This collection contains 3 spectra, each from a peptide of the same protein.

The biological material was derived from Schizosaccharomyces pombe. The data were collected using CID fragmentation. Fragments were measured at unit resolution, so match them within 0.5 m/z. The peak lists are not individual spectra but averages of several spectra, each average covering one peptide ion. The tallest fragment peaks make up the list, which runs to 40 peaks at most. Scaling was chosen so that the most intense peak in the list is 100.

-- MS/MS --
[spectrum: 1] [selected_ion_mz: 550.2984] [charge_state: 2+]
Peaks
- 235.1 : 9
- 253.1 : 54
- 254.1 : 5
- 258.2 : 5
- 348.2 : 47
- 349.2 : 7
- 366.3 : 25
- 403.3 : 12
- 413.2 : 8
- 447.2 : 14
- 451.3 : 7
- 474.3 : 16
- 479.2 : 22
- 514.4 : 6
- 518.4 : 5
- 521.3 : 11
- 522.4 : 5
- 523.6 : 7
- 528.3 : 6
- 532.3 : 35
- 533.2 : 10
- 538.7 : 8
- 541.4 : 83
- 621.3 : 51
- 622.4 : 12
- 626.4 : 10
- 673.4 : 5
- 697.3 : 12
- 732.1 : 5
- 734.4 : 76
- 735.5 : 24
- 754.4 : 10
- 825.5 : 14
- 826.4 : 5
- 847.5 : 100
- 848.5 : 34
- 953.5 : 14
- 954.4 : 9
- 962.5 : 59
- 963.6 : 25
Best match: HDIIFAGAQK [firm]
Matched peaks: y_8 847.5, p-H2O^2 541.4, y_7 734.4, y_9 962.5, b_2 253.1, y_6 621.3, b_3-H2O 348.2, y_8 13C 848.5, y_9 13C 963.6, b_3 366.3, y_7 13C 735.5, b_4 479.2, y_5 474.3, b_9 953.5, b_8 825.5, b_6 697.3, y_6 13C 622.4, y_4 403.3, b_7 754.4, b_5 626.4, b_2-H2O 235.1, b_9 13C 954.4, b_8^2 413.2, a_4 451.3, b_8 13C 826.4, y_2-NH3 258.2

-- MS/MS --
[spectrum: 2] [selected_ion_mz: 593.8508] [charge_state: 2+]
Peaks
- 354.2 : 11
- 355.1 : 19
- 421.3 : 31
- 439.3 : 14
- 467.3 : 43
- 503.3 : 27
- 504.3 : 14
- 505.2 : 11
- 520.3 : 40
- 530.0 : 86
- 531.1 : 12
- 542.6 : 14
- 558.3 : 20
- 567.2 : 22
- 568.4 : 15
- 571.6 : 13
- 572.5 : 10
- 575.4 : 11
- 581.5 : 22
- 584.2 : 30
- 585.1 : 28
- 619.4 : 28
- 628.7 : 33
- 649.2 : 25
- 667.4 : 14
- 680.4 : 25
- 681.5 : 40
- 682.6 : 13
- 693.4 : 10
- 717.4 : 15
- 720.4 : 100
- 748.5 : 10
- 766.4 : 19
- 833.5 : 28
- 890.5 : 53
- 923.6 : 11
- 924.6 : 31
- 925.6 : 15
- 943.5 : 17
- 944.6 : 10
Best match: AGPAGITVVFVR [firm]
Matched peaks: y_6 720.4, y_10^2 530.0, y_8 890.5, b_6 467.3, y_4 520.3, y_3 421.3, y_5 619.4, y_7 833.5, y_4-NH3 503.3, y_11^2 558.3, b_9 766.4, b_8 667.4, b_5 354.2, b_9-H2O 748.5

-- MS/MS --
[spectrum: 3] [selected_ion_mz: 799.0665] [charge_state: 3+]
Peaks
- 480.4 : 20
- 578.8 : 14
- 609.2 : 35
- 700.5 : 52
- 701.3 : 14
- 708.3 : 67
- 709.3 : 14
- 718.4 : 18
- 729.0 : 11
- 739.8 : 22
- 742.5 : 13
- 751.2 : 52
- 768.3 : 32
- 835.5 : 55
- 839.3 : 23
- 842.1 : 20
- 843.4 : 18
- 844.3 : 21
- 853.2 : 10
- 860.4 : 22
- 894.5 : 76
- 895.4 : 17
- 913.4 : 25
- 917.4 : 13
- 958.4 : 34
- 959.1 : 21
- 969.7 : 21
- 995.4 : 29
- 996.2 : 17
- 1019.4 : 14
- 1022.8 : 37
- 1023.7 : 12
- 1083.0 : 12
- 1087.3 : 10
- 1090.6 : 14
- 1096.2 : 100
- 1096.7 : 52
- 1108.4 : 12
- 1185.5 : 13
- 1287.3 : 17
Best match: EEVVNFAAGPAAMITSVVEEFGK [firm]
Matched peaks: y_8 894.5, y_6 708.3, b_17-H2O^2 835.5, b_21^2 1096.7, b_15^2 751.2, b_20^2 1022.8, y_5 609.2, b_19^2 958.4, y_15^2 768.3, y_9 995.4, y_18^2 913.4, y_17^2 839.3, y_14^2 739.8, b_8 860.4, b_17^2 844.3, y_4 480.4, b_8-NH3 843.4, b_6 718.4, y_8 13C 895.4, y_10-H2O 1090.6, b_12^2 578.8, y_20^2 1019.4, y_6 13C 709.3, b_15-H2O^2 742.5, b_9 917.4, y_10 1108.4

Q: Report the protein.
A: Putative phosphoserine aminotransferase (SPAC1F12.07, Q10349).

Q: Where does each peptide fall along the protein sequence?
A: EEVVNFAAGPAAMITSVVEEFGK (5-27), HDIIFAGAQK (206-215), AGPAGITVVFVR (217-228).

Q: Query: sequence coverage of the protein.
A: Residues covered: 45; residues in the protein: 389; coverage: 12%.